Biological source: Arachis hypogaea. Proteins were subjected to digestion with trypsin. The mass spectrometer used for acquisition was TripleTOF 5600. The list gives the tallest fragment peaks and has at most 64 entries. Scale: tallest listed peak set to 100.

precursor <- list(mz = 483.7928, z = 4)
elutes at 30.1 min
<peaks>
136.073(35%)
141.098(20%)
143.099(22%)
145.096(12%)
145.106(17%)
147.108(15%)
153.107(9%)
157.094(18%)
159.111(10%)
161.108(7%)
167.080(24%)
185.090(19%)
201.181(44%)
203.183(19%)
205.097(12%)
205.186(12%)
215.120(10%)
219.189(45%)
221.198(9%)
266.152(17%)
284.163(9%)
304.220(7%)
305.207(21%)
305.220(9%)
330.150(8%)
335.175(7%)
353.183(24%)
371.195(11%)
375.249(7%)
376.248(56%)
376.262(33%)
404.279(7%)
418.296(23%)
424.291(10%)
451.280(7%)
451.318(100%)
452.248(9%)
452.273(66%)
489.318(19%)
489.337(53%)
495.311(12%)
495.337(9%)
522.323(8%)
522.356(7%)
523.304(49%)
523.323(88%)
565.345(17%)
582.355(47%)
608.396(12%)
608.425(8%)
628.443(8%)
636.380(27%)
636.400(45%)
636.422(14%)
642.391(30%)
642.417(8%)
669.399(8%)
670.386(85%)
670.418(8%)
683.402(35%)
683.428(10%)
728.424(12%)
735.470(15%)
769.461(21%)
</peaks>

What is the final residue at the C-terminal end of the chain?
It is lysine (K).

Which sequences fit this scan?
(itraq8)-ALFVPSVSVYNK(itraq8) (firm)

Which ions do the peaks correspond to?
y1 451.318
b1 376.248
b2 489.337
b3 636.400
imm. Y 136.073
b4 735.470
y3 728.424
int(PSVS) 371.195
int(VPS) 284.163

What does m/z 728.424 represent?
The peak at m/z 728.424 is assigned to y3, which represents the last 3 residues (YNK), charge 1+.

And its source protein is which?
Folylpolyglutamate synthase (Ahy_B07g087795, A0A444YCZ4), residues 522 to 533 (other genes whose proteins hold it: 1).

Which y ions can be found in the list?
y1 and y3.